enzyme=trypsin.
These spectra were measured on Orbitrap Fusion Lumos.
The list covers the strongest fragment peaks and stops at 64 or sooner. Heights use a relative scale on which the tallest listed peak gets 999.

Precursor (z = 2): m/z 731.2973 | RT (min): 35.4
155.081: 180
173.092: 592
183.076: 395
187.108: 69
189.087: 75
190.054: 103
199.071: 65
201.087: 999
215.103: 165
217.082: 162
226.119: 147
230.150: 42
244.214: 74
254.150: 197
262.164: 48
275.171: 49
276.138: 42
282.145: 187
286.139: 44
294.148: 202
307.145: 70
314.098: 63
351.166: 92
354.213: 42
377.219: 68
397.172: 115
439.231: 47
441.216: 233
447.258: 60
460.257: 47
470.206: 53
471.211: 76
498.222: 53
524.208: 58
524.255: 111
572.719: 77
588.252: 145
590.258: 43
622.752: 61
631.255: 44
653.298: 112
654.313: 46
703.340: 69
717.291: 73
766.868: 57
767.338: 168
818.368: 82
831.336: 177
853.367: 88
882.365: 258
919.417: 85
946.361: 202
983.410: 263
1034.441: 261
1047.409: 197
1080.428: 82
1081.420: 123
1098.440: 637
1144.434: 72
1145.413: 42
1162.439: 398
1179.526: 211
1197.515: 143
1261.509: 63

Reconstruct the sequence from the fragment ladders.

The precursor has m/z 731.2973 and charge 2+, which gives a neutral mass of 1460.580 Da.

In the y series, reading runs from the C-terminus and begins at water plus a proton (19.018):
y2 294.148: +275.130 = tentatively F + Q, or K + M(+15.99), order unknown
y3 441.216: +147.068 = F
y4 588.252: +147.036 = M(+15.99)
y5 717.291: +129.039 = E
y6 831.336: +114.045 = N
y7 946.361: +115.025 = D
y8 1047.409: +101.048 = T
y9 1162.439: +115.030 = D
y10 1261.509: +99.070 = V
Delta mass, final y ion to intact peptide (MH+): 200.08 = tentatively A + E, order unknown

b ladder, read from the N-terminal end, beginning with a proton (1.007):
b2 201.087: +200.080 = tentatively A + E, order unknown
b ion 631.255: +430.168 = a gap that this step does not resolve

Sequence with mass gaps: [gap 200.080]VDTDNEM[Oxidation]F[gap 275.130].

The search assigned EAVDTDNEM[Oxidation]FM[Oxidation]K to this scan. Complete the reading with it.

- EA: calculated 200.080, observed 200.080
- M[Oxidation]K: calculated 275.130, observed 275.130
Peptide mass: 1460.580 Da (calculated).

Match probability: 99%
Fragment assignments: b2 = 201.087, y9-CH4SO = 1098.440, a2 = 173.092, y9 = 1162.439, b2-H2O = 183.076, y8-CH4SO = 983.410, y7-CH4SO = 882.365, y3 = 441.216, y7 = 946.361, y2 = 294.148, y8 = 1047.409, b3-H2O = 282.145, y6 = 831.336, y6-CH4SO = 767.338, internal VD = 215.103, internal DT = 217.082, y4 = 588.252, y10-CH4SO = 1197.515, b4-H2O = 397.172, y5-CH4SO = 653.298, y4-CH4SO = 524.255, y9-H2O 2+ = 572.719, internal DT-CO = 189.087, y5 = 717.291, y9-H2O = 1144.434, internal VD-CO = 187.108, y3-CH4SO = 377.219, internal DT-H2O = 199.071, y10 = 1261.509, y8 2+ = 524.208, b5-H2O = 498.222, b6 = 631.255, internal AVD = 286.139, y9-NH3 = 1145.413, y2-H2O = 276.138, y2-CH4SO = 230.150